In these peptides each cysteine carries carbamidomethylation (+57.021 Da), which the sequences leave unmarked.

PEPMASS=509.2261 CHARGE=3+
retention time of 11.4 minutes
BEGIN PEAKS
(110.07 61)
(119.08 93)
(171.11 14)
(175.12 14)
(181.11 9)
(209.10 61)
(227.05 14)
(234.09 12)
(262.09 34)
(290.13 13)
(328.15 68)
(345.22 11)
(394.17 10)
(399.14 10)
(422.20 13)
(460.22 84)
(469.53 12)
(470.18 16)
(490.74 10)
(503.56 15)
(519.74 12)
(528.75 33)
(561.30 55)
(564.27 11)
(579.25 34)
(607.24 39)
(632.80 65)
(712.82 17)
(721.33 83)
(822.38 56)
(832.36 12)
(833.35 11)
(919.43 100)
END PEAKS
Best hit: TCHAHPTCSEAVR (very strong)
Mods: only the fixed ones | Molecular formula: C60H96N22O21S2 | Theoretical neutral mass: 1524.6562 Da | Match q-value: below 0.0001 | Species: Nezara viridula
Peak annotations:
H immonium 110.07
internal AV 171.11
y1 175.12
internal HA-CO 181.11
internal HA 209.10
a2 234.09
b2 262.09
y3 345.22
b7-H2O 2+ 394.17
b3 399.14
y11 3+ 422.20
y8 2+ 460.22
b4 470.18
y9-H2O 2+ 519.74
y9 2+ 528.75
y5 561.30
y10 2+ 564.27
a5 579.25
b5 607.24
y11 2+ 632.80
y12 2+ 712.82
y6 721.33
y7 822.38
y8 919.43

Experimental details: Sample species: Nezara viridula. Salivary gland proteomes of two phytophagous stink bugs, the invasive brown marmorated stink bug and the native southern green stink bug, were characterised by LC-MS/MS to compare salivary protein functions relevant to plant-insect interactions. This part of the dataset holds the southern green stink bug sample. Experimental condition: material: salivary glands; sex and stage: mature female; extract: soluble protein extract, trypsin digest. The sample was digested using trypsin. The instrument in this experiment was Q Exactive Plus.